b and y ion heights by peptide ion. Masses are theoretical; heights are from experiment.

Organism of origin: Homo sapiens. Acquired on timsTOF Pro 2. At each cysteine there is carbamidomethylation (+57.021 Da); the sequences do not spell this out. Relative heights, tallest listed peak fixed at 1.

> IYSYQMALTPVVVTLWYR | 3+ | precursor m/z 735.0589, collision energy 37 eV
"524.262","0.169" = y3
"527.250","0.915" = b4
"566.829","0.729" = y9^2
"637.346","0.525" = y4
"655.309","0.813" = b5
"738.393","0.525" = y5
"837.462","0.898" = y6
"936.530","1.000" = y7
"1132.651","0.610" = y9
"1267.639","0.779" = b11

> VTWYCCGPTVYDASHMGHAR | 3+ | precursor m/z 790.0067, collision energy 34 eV
"246.156","0.343" = y2
"387.203","0.343" = b3
"433.706","1.000" = y8^2
"440.236","0.313" = y4
"491.220","0.687" = y9^2
"550.266","0.328" = b4
"708.336","0.463" = y6
"749.846","0.224" = y14^2
"829.862","0.925" = y15^2
"866.405","0.343" = y8
"909.877","0.492" = y16^2
"991.409","0.731" = y17^2
"1084.448","0.358" = y18^2
"1344.611","0.194" = y12

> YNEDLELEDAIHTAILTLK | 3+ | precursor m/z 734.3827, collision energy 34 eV
"278.114","0.414" = b2
"361.245","0.856" = y3
"407.156","0.586" = b3
"448.782","0.490" = y8^2
"474.329","0.231" = y4
"522.183","0.221" = b4
"540.842","0.817" = y10^2
"587.413","0.298" = y5
"598.356","0.904" = y11^2
"635.267","0.096" = b5
"658.450","0.635" = y6
"662.877","0.586" = y12^2
"719.419","0.942" = y13^2
"759.497","0.461" = y7
"783.940","1.000" = y14^2
"840.483","0.789" = y15^2
"877.394","0.202" = b7
"896.556","0.548" = y8
"897.996","0.308" = y16^2
"962.517","0.769" = y17^2
"1006.436","0.125" = b8
"1009.640","0.125" = y9
"1019.539","0.461" = y18^2
"1080.678","0.394" = y10
"1121.463","0.144" = b9
"1195.704","0.202" = y11
"1324.747","0.365" = y12
"1437.831","0.106" = y13